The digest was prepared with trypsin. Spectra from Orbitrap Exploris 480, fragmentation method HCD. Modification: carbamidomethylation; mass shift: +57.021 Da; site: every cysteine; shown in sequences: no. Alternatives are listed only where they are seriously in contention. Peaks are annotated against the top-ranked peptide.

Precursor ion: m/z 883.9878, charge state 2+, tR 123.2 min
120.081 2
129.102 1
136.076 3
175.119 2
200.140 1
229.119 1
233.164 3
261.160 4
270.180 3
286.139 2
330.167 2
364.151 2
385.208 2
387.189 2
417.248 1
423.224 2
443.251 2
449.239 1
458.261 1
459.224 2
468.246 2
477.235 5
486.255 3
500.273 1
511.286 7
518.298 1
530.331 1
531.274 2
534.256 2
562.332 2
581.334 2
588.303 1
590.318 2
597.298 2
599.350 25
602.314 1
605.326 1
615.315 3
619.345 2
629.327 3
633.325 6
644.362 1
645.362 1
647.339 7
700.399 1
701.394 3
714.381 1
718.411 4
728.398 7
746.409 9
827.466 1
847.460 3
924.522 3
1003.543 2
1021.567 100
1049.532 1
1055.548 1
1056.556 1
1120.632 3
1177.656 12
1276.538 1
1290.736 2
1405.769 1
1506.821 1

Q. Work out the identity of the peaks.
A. 120.08 -> imm(F), 175.12 -> y(1), 229.12 -> int DL, 233.16 -> a(2), 261.16 -> b(2), 270.18 -> int LGV, 286.14 -> int DLG, 330.17 -> int TDL, 364.15 -> int FTD, 385.21 -> int DLGV, 387.19 -> int TDLG, 423.22 -> int PPLD, 449.24 -> a(4), 459.22 -> b(4)-H2O, 477.24 -> b(4), 511.29 -> y(9)++, 590.32 -> b(5), 599.35 -> y(5), 619.35 -> a(6), 629.33 -> b(6)-H2O, 647.34 -> b(6), 714.38 -> y(6), 718.41 -> a(7), 728.40 -> b(7)-H2O, 746.41 -> b(7), 827.47 -> y(7), 924.52 -> y(8), 1021.57 -> y(9), 1120.63 -> y(10), 1177.66 -> y(11), 1290.74 -> y(12), 1405.77 -> y(13), 1506.82 -> y(14)

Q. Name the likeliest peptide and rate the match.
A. LFTDLGVPPLDPVIDR (0.99)

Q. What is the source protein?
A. ferredoxin--NADP(+) reductase (RL2369, Q1MGR0, Rhizobium johnstonii), residues 214 to 229 (shared; other genes: 3).

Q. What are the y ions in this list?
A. y1, y5, y6, y7, y8, y9, y10, y11, y12, y13 and y14.

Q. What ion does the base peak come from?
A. m/z 1021.567, ion y(9), the last 9 residues (PPLDPVIDR), charge 1+.